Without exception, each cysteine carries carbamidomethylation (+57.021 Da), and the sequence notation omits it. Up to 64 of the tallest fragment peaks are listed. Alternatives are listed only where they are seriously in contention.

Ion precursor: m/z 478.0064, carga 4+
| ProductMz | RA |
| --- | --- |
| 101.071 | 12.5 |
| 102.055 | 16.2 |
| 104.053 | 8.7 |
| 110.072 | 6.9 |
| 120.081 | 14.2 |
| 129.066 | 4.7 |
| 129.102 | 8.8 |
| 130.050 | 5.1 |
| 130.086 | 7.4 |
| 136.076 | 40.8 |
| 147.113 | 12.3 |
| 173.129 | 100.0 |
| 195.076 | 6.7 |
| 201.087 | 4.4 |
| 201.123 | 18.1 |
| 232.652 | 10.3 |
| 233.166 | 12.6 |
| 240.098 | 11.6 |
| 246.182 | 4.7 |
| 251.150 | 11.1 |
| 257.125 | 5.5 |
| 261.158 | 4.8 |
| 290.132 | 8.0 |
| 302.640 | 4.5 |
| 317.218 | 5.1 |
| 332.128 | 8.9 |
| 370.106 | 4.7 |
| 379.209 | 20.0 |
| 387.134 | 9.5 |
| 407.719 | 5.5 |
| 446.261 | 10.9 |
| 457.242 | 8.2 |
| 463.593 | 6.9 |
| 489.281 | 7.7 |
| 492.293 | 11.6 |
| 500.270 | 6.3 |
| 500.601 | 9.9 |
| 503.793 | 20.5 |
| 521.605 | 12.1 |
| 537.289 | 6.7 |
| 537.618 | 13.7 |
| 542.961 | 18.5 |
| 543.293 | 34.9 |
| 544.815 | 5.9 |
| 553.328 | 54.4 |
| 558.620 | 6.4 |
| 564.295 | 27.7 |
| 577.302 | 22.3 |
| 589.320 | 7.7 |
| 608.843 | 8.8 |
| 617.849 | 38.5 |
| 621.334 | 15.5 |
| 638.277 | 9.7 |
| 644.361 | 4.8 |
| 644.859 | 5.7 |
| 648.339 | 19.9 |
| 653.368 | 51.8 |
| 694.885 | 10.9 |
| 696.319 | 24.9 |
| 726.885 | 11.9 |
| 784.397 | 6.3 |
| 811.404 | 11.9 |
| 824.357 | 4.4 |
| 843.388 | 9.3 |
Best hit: SLQQM[Oxidation]AEVTREGFRLK
How sure: fairly confident, 90%
Chemical formula: C81H137N25O26S | Error: +4.1 ppm | Intensity explained: 47% | Backbone bonds with an ion: 7 of 15 | Observed mass: 1907.996 Da | Order not shown by the fragments: S1-L2, T9-L15
Labelled peaks: y1 (147.113), y8++ (503.793), y9++ (553.328), y10++ (617.849), y11++ (653.368), y12++ (726.885), b2 (201.123), b4 (457.242), y1-H2O (129.102), y1-NH3 (130.086), y9-NH3++ (544.815), y10-H2O++ (608.843), y11-H2O++ (644.361), y11-NH3++ (644.859), y12-CH4SO++ (694.885), a2 (173.129), int(AE) (201.087), int(QQ) (257.125), immonium Q (101.071), immonium E (102.055), immonium M (104.053), immonium F (120.081)

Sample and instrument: Source organism: Homo sapiens. Conditions of this sample: method: Q Exactive, LC-MS/MS. Fragmentation mode: HCD.